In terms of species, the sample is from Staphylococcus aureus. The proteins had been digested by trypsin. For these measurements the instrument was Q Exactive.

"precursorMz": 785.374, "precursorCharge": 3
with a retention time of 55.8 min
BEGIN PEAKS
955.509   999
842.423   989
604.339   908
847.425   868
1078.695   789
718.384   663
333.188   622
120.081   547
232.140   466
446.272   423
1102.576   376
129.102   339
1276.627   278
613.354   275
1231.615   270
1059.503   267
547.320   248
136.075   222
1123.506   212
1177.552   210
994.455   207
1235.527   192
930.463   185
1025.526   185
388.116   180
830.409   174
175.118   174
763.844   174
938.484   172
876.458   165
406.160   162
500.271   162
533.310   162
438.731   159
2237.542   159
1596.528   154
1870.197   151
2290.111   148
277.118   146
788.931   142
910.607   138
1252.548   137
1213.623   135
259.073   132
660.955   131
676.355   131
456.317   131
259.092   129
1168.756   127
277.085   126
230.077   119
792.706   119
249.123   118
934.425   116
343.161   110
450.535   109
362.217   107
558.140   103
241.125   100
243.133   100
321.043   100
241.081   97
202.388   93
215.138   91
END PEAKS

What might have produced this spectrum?
KLEEINDIFEEM[Oxidation]ENGTITGR - probable, 90%

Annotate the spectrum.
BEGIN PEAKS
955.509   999 [b8]
842.423   989 [b7]
604.339   908 [y6]
847.425   868 [y8]
1078.695   789 [n/a]
718.384   663 [y7]
333.188   622 [y3]
120.081   547 [immonium F]
232.140   466 [y2]
446.272   423 [y4]
1102.576   376 [b9]
129.102   339 [n/a]
1276.627   278 [n/a]
613.354   275 [b5]
1231.615   270 [b10]
1059.503   267 [y10-CH4SO]
547.320   248 [y5]
136.075   222 [n/a]
1123.506   212 [y10]
1177.552   210 [n/a]
994.455   207 [y9]
1235.527   192 [y11-NH3]
930.463   185 [y9-CH4SO]
1025.526   185 [n/a]
388.116   180 [n/a]
830.409   174 [n/a]
175.118   174 [y1]
763.844   174 [n/a]
938.484   172 [b8-NH3]
876.458   165 [n/a]
406.160   162 [int FEE]
500.271   162 [b4]
533.310   162 [n/a]
438.731   159 [n/a]
2237.542   159 [n/a]
1596.528   154 [n/a]
1870.197   151 [n/a]
2290.111   148 [n/a]
277.118   146 [int FE]
788.931   142 [n/a]
910.607   138 [n/a]
1252.548   137 [y11]
1213.623   135 [n/a]
259.073   132 [int EM[Oxidation]-H2O]
660.955   131 [n/a]
676.355   131 [n/a]
456.317   131 [n/a]
259.092   129 [int EE]
1168.756   127 [n/a]
277.085   126 [int EM[Oxidation]]
230.077   119 [int ND]
792.706   119 [n/a]
249.123   118 [int FE-CO]
934.425   116 [n/a]
343.161   110 [int IND]
450.535   109 [n/a]
362.217   107 [n/a]
558.140   103 [n/a]
241.125   100 [n/a]
243.133   100 [int LE]
321.043   100 [n/a]
241.081   97 [int EE-H2O]
202.388   93 [n/a]
215.138   91 [int TI]
END PEAKS

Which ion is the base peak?
m/z 955.509: b8, the first 8 residues (KLEEINDI), charge 1+.